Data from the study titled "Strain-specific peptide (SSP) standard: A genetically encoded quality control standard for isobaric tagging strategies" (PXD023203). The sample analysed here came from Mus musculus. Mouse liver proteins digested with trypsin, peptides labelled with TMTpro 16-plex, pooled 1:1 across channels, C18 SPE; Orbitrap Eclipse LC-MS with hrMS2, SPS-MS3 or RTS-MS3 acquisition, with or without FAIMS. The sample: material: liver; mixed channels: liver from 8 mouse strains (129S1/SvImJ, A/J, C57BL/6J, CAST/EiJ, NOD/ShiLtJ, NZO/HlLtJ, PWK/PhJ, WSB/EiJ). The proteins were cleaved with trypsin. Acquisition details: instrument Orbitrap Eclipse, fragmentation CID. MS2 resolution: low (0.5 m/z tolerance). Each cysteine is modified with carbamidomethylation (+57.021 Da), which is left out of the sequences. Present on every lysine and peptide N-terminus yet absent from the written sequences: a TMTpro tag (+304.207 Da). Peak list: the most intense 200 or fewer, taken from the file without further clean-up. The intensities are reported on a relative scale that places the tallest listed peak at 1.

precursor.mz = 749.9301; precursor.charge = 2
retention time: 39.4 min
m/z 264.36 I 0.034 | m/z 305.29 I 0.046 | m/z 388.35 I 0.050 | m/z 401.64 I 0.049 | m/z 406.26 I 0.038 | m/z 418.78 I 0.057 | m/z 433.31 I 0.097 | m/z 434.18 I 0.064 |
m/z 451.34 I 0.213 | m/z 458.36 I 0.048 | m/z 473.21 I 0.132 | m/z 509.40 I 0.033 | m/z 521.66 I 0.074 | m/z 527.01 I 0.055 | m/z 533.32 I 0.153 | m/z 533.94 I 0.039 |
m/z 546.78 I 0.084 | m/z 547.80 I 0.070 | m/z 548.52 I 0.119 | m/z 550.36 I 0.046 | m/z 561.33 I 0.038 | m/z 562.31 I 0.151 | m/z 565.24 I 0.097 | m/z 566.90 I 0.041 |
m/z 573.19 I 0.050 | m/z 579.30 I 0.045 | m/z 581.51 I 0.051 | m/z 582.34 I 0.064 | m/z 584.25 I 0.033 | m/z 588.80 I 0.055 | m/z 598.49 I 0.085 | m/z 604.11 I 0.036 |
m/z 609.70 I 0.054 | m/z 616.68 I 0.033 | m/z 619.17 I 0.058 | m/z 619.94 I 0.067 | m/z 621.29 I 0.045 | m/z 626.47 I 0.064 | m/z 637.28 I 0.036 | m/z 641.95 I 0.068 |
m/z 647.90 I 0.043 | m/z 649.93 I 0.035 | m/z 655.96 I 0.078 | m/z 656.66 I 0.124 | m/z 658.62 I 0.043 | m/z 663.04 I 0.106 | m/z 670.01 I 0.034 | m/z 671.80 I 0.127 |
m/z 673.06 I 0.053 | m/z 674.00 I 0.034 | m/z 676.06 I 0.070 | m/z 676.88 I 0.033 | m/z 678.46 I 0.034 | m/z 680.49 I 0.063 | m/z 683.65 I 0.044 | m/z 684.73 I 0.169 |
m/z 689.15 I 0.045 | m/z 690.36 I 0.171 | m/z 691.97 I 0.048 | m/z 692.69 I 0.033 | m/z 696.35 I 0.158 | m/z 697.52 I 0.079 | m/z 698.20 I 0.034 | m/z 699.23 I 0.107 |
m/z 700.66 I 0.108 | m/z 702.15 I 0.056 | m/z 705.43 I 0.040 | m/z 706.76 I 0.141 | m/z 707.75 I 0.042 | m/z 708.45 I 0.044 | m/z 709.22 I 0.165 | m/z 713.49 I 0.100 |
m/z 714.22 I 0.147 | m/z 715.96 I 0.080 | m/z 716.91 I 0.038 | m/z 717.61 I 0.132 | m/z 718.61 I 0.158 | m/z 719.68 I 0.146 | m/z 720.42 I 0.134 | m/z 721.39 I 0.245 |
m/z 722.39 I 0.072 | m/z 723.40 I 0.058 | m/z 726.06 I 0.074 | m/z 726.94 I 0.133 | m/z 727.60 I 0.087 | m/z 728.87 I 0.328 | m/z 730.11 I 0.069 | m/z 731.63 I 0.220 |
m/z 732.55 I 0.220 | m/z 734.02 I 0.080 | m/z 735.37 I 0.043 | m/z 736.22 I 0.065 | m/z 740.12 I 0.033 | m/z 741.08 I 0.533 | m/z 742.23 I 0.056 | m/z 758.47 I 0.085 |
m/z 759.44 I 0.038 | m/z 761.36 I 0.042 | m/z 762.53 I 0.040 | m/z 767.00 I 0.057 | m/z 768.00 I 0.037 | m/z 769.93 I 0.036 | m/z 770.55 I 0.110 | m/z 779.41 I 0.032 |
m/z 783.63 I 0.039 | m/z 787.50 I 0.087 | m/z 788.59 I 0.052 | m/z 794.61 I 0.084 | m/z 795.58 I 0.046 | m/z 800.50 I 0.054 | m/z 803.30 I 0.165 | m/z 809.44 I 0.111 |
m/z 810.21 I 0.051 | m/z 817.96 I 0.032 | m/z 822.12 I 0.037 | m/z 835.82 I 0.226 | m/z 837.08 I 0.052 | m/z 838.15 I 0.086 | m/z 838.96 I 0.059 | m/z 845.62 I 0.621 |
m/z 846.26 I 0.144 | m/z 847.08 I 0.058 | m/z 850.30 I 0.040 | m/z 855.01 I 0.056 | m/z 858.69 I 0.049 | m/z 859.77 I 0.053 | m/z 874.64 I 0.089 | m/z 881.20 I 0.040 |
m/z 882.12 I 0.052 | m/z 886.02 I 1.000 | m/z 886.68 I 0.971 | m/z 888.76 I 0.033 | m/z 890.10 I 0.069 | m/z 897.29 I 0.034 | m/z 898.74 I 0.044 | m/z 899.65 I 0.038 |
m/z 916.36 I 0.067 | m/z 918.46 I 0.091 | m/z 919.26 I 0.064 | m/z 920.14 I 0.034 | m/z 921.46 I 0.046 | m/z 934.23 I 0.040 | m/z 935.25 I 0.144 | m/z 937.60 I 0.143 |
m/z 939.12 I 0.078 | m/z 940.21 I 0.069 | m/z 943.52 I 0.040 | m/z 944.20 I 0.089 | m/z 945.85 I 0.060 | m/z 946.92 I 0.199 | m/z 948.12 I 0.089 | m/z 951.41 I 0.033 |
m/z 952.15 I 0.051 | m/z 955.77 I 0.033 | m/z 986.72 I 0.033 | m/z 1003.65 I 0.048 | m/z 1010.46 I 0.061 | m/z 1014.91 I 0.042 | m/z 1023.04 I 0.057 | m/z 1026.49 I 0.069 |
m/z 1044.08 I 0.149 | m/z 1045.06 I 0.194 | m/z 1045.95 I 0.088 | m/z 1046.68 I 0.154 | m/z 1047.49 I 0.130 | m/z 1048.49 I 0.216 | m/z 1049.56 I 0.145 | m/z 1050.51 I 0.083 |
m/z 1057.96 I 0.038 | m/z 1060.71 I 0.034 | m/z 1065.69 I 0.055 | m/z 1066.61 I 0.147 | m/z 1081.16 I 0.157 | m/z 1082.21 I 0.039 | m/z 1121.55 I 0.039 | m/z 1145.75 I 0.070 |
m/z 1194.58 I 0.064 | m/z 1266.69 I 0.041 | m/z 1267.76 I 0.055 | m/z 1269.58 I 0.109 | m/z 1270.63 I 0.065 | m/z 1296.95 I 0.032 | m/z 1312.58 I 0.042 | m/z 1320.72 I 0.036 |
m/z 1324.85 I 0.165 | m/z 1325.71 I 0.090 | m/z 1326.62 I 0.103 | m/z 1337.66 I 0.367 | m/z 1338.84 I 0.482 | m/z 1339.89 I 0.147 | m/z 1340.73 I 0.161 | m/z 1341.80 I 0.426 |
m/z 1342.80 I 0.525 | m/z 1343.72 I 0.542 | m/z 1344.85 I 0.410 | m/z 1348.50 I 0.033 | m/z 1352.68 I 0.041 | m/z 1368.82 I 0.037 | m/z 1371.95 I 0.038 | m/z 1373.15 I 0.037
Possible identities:
* QEQLMNK: 0.90
Calculated monoisotopic mass: 1497.8470 Da
Precursor mass error: -0.9 ppm
Intensity explained: 12%
Bonds covered: 6 of 6
From protein: Small ribosomal subunit protein uS15m (Mrps15, Q9DC71)
Precursor neutral mass: 1497.846 Da
Residues the ladder does not order: none
Annotated peaks:
m/z 451.34: y1
m/z 565.24: y2
m/z 696.35: y3
m/z 809.44: y4
m/z 937.60: y5
m/z 1066.61: y6
m/z 562.31: b2
m/z 690.36: b3
m/z 803.30: b4
m/z 1048.49: b6
m/z 433.31: b1 or y1-H2O
m/z 741.08: parent-H2O(2+)
m/z 697.52: y3 isotope
m/z 1049.56: b6 isotope